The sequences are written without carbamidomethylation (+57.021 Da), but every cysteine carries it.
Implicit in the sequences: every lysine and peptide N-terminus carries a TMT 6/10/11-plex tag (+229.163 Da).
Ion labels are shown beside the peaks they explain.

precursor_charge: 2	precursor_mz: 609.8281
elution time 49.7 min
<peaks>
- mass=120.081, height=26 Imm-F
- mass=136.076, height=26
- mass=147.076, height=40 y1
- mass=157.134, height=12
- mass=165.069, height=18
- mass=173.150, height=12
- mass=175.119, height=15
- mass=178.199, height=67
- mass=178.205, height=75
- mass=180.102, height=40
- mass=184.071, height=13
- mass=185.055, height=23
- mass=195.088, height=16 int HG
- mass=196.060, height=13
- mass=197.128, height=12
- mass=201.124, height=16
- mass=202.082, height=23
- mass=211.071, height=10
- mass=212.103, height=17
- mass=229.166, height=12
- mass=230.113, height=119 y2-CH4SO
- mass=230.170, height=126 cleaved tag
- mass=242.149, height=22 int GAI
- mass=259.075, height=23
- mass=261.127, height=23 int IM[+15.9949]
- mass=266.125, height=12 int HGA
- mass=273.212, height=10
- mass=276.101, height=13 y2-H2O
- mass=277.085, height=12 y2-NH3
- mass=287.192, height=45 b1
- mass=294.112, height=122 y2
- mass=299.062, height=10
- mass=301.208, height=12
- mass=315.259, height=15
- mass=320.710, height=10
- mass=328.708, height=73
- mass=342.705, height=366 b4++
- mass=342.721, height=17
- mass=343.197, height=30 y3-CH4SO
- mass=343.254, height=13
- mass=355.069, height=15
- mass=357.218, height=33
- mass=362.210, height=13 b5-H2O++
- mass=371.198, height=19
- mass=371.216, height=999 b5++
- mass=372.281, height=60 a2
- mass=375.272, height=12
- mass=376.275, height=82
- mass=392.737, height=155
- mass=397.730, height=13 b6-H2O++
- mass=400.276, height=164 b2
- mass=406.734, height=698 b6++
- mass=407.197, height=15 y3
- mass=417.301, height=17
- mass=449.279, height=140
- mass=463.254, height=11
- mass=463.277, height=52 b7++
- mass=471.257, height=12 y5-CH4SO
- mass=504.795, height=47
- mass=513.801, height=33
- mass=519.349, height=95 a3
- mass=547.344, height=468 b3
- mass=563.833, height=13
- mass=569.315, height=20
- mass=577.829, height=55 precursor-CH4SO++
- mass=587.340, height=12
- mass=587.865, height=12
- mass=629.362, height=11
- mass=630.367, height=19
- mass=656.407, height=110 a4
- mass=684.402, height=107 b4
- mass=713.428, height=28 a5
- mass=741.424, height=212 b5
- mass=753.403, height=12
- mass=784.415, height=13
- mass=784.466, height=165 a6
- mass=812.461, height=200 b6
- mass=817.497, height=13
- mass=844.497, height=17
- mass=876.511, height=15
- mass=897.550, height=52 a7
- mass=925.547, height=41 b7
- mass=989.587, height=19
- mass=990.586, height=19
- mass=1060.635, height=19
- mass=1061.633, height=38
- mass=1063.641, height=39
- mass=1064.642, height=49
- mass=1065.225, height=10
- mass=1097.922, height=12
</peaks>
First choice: GLFHGAIM[+15.9949]Q (confidence 99%)
Modifications: oxidation on M8 | Error: -1.1 ppm | Observed mass: 1217.642 Da | Cleavage: one end was not made by the enzyme

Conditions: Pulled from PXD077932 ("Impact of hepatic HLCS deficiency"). Source organism: Mus musculus. Recorded for this sample: run type: fraction series; material: liver; genotype: Hlcs floxed; time: 24 h fasted; tmt mix: eGFP-injected control and iCre-injected Hlcs liver knockout; fraction: 8. Protein digestion was performed with trypsin. Instrument and fragmentation method: Orbitrap Fusion Lumos, HCD.